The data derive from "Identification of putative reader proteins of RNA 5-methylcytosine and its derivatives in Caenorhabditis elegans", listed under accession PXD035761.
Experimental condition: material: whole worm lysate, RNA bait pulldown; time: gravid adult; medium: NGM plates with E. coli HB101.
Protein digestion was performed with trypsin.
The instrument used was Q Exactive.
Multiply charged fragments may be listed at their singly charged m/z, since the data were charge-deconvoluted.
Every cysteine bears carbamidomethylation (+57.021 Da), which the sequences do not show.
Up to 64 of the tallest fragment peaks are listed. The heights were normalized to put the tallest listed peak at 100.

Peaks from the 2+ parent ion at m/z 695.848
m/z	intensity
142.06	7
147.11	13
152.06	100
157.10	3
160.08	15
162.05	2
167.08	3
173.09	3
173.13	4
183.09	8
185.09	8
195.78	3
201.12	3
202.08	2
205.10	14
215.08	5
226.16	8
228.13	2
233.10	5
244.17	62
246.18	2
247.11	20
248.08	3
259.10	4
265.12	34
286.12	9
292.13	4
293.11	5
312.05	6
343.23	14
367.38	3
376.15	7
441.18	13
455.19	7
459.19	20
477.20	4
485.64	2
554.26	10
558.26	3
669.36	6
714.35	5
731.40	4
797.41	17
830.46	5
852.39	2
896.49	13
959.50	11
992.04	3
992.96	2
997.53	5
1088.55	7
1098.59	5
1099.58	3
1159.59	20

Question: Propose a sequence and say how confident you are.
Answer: EYTTVQYYVPK
Chance of being right: 0.99

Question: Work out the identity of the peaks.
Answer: 244.17 y2 | 265.12 a2 | 797.41 y6 | 343.23 y3 | 147.11 y1 | 896.49 y7 | 554.26 int. VQYY | 226.16 y2-H2O | 376.15 b3-H2O | 455.19 int. QYY | 669.36 y5 | 1098.59 y9 | 997.53 y8 | 293.11 b2 | 477.20 b4-H2O

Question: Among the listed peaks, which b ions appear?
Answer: b2.